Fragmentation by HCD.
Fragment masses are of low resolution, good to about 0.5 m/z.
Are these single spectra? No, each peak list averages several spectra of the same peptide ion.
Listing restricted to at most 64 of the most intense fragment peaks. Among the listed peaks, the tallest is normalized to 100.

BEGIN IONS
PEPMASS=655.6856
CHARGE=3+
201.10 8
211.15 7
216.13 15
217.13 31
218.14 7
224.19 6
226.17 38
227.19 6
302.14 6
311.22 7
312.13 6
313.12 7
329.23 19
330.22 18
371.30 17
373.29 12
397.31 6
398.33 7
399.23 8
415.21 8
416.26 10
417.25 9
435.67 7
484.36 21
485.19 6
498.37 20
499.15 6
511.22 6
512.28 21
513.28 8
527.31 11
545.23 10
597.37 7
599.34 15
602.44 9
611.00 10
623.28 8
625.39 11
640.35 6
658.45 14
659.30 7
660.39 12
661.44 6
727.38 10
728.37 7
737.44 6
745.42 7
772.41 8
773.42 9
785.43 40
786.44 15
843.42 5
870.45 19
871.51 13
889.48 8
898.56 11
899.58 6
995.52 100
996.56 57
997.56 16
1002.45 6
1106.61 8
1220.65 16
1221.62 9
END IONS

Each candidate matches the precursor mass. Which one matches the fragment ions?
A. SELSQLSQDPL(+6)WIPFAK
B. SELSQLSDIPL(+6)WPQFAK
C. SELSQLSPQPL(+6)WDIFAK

C.

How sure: 99%
Explained peaks: 995.52 is y8, 996.56 is y8 13C, 217.13 is b2, 498.37 is y8(2+), 1220.65 is y10, 658.45 is b6, 373.29 is b7(2+), 898.56 is y7, 527.31 is b5-H2O, 727.38 is b7-H2O, 545.23 is b5, 611.00 is y10(2+), 1221.62 is y10 13C, 201.10 is y2-NH3, 1106.61 is y9-NH3, 399.23 is b4-H2O, 745.42 is b7, 659.30 is b6 13C, 640.35 is b6-H2O, 899.58 is y7 13C, 302.14 is a3